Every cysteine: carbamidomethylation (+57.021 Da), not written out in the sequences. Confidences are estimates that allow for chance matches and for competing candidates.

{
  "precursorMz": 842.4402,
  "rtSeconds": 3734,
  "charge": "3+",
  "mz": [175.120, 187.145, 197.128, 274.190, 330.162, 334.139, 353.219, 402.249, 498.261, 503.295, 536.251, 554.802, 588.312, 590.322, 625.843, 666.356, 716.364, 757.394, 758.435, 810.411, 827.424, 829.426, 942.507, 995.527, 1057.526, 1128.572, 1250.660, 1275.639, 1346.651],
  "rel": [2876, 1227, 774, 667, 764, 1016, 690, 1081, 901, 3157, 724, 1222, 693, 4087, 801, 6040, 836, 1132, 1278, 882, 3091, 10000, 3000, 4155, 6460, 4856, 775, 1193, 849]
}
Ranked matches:
  LTDLAQNAPALAAFADLYYTQVR, very high
Intensity explained: 84%
Matched peaks:
- 175.120: y1
- 187.145: a2
- 197.128: b2-H2O
- 274.190: y2
- 330.162: b3
- 334.139: int(FAD)
- 353.219: int(APAL)
- 402.249: y3
- 503.295: y4
- 666.356: y5
- 757.394: y13-NH3^2
- 810.411: b8-NH3
- 827.424: b8
- 829.426: y6
- 942.507: y7
- 995.527: b10
- 1057.526: y8
- 1128.572: y9
- 1250.660: b13
- 1275.639: y10
- 1346.651: y11

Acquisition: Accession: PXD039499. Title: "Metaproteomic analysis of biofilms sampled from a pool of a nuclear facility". Sample details: organism: biofilm bacterial community (Sphingomonas, Caulobacter, Acidovorax); material: biofilm scraped from pool wall; setting: storage pool for radioactive materials in a nuclear facility. For digestion, trypsin was used. Instrument of acquisition: Q Exactive HF.